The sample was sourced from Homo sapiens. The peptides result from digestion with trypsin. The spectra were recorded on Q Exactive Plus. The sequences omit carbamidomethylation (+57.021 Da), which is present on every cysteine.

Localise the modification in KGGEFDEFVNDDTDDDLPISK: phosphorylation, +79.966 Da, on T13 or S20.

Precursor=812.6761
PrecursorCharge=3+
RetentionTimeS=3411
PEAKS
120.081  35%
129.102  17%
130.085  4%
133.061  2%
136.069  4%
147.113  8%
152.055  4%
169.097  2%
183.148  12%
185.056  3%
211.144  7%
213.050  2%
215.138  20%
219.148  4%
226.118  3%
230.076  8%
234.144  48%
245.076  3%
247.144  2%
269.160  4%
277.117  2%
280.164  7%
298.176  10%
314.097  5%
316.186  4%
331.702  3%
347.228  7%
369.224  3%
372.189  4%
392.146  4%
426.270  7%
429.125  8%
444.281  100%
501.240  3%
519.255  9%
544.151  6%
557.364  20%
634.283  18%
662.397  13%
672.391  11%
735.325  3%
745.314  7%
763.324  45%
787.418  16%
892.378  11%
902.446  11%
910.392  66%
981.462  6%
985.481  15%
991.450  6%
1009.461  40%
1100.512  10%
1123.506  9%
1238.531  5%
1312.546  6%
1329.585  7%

The peptide is KGGEFDEFVNDDT[Phospho]DDDLPISK; the site is T13. T13, not S20, is consistent with y2 at 234.144, y4 at 444.281 and y5 at 557.364.

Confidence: 99%
Fragment matches: 147.113 -> y1 +K; 234.144 -> y2 +S; 347.228 -> y3 +I; 444.281 -> y4 +P; 557.364 -> y5 +L; 672.391 -> y6 +D; 787.418 -> y7 +D; 902.446 -> y8 +D; 372.189 -> b4; 519.255 -> b5 +F; 634.283 -> b6 +D; 763.324 -> b7 +E; 910.392 -> b8 +F; 1009.461 -> b9 +V; 1123.506 -> b10 +N; 1238.531 -> b11 +D; 129.102 -> y1-H2O; 130.085 -> y1-NH3; 426.270 -> y4-H2O; 985.481 -> y9-H3PO4; 1100.512 -> y10-H3PO4; 1329.585 -> y12-H3PO4; 169.097 -> b2-NH3; 226.118 -> b3-NH3; 501.240 -> b5-H2O; 745.314 -> b7-H2O; 892.378 -> b8-H2O; 991.450 -> b9-H2O; 735.325 -> a7; 981.462 -> a9; 183.148 -> int LP-CO; 211.144 -> int LP; 219.148 -> int FV-CO; 230.076 -> int ND; 245.076 -> int DE; 247.144 -> int FV; 277.117 -> int EF; 280.164 -> int PIS-H2O; 298.176 -> int PIS; 392.146 -> int EFD; 120.081 -> imm. F